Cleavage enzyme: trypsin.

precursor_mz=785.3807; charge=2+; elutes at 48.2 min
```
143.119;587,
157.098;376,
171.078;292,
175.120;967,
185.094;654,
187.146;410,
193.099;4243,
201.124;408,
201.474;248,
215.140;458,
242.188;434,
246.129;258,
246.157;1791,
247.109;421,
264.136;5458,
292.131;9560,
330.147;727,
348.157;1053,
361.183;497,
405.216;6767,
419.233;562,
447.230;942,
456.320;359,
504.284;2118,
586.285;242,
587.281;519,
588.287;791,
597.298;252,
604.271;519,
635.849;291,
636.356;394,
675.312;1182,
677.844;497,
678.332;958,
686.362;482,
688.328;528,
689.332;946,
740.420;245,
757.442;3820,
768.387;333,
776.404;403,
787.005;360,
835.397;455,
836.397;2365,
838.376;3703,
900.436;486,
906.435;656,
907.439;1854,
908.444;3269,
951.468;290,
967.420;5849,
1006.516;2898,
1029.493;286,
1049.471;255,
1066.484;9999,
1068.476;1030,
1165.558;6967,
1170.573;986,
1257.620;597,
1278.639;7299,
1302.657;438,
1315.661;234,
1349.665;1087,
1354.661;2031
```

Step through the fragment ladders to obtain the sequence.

Precursor m/z = 785.3807, charge = 2+, neutral mass = 1568.747 Da.

We read the y series from the C-terminus, starting from water plus a proton (19.018):
y1 175.120: +156.102 = R
y2 246.157: +71.037 = A
y3 361.183: +115.026 = D
y5 604.271: +243.088 = a gap that may be D + Q, or E + N, or G + W (this step gives no order)
y6 675.312: +71.041 = A
y7 838.376: +163.064 = Y
y8 967.420: +129.044 = E
y9 1066.484: +99.064 = V
y10 1165.558: +99.074 = V
y11 1278.639: +113.081 = L/I
y12 1349.665: +71.026 = A
Step from the final y ion to the whole peptide (MH+): 220.09 = Y with the terminal +57.02

b ions, from the N-terminus, starting at a proton (1.007):
b2 292.131: +291.124 = a gap that may be Q + Y (this step gives no order)
b3 405.216: +113.085 = L/I
b4 504.284: +99.068 = V

These steps get as far as (+57.02)-YALVVEYA(243.088 Da)DAR, leaving the gaps open. I and L are not distinguished.

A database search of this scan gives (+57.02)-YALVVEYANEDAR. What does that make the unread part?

243.088 Da is NE, whose residues add up to 243.086.
Whole peptide: calculated 1568.747 Da, measured 1568.747.

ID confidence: fairly high, 85%
What each peak is: 175.120 = y1+; 193.099 = a1+; 246.157 = y2+; 264.136 = a2+; 292.131 = b2+; 361.183 = y3+; 405.216 = b3+; 504.284 = b4+; 604.271 = y5+; 675.312 = y6+; 838.376 = y7+; 967.420 = y8+; 1049.471 = y9-NH3+; 1066.484 = y9+; 1165.558 = y10+; 1278.639 = y11+; 1349.665 = y12+